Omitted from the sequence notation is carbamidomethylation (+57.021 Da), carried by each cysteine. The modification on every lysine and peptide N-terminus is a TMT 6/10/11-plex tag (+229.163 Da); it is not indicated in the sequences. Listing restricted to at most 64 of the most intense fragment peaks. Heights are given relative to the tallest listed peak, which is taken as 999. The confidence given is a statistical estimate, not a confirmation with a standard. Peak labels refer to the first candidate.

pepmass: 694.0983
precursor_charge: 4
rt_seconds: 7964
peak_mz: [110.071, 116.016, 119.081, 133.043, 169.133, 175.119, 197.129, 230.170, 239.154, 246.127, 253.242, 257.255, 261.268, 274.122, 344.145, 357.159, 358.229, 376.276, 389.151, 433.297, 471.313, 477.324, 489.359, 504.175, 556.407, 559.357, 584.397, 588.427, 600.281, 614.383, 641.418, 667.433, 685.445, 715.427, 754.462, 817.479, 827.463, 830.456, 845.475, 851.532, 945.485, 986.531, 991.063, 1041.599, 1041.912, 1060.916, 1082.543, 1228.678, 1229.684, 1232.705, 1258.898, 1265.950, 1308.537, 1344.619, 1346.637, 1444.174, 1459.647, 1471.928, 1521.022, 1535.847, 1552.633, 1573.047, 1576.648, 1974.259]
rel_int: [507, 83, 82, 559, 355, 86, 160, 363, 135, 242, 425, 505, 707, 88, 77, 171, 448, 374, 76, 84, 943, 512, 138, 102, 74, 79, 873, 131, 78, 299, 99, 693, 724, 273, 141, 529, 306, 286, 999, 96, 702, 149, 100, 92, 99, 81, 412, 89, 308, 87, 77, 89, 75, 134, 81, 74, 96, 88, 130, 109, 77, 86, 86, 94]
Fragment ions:
  376.276 y(1)
  477.324 y(2)
  614.383 y(3)
  715.427 y(4)
  830.456 y(5)
  945.485 y(6)
  1082.543 y(7)
  358.229 b(1)
  471.313 b(2)
  584.397 b(3)
  685.445 b(4)
  845.475 b(5)
  1041.599 b(7)
  667.433 b(4)-H2O
  827.463 b(5)-H2O
  556.407 a(3)
  817.479 a(5)
  169.133 internal-PV-CO
  197.129 internal-PV
  246.127 internal-CL-CO
  274.122 internal-CL
  344.145 internal-LDD
  357.159 internal-CPV
  389.151 internal-CLD
  504.175 internal-CLDD
  110.071 immonium H
  133.043 immonium C(cam)
  230.170 tag ion
Assignment: QLLTCPVCLDDFHDDTHTK (0.99)
Monoisotopic mass: 2772.3617 Da; Bonds covered: 13 of 18; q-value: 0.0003; Source protein: Tripartite motif-containing protein 2/3 (MGAL_10B011758, A0A8B6E6E7); Position in protein: 134-152; Species: Mytilus galloprovincialis; Precursor neutral mass: 2772.364 Da; Stretches of unproven order: P6-V7, C8-F12

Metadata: Organism(s): Mytilus galloprovincialis. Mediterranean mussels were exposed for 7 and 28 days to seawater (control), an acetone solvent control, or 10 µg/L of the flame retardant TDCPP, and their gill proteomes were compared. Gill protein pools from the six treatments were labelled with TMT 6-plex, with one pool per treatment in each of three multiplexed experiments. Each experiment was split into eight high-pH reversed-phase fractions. The sample: run type: fraction series; material: gills; mixed conditions: control, solvent control (acetone) and TDCPP 10 µg/L at 7 and 28 days; extract: high pH reversed-phase peptide fraction; fraction: fraction 4. Proteins were subjected to digestion with trypsin. Recorded on LTQ Orbitrap Elite.